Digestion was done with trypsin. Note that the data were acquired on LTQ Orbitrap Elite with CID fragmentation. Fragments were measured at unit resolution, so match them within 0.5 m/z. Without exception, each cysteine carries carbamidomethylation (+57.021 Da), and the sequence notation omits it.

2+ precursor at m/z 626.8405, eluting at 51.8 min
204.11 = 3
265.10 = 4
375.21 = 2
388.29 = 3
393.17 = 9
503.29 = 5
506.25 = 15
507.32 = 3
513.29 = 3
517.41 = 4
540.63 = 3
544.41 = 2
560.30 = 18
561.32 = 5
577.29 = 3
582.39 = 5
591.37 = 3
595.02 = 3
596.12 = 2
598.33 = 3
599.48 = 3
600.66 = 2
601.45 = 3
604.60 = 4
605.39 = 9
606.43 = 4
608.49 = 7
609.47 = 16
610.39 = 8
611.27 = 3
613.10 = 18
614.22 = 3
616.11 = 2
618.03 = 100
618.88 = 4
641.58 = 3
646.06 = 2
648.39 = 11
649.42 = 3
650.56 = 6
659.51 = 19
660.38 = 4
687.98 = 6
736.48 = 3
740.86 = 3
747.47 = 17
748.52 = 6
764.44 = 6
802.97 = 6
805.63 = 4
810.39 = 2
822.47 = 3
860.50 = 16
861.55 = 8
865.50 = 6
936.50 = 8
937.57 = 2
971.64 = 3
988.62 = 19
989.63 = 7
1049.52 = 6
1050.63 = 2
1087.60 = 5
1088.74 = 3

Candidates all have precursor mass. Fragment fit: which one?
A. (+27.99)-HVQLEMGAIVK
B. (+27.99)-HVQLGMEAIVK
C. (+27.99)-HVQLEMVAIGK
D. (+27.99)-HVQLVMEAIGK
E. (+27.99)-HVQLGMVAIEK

D ((+27.99)-HVQLVMEAIGK).

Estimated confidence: probable, 85%
Peak annotations:
prec-H2O++: 618.03
y9: 988.62
y7: 747.47
y8: 860.50
b4: 506.25
y6: 648.39
b3: 393.17
b5: 605.39
b8: 936.50
y8 isotope: 861.55
y9 isotope: 989.63
b7: 865.50
y7 isotope: 748.52
b9: 1049.52
y10: 1087.60
b2: 265.10
y5: 517.41
b5 isotope: 606.43
y4: 388.29
y9-NH3: 971.64
y6 isotope: 649.42
b6: 736.48
b4 isotope: 507.32
y2: 204.11
b8 isotope: 937.57
b9 isotope: 1050.63
b3-H2O: 375.21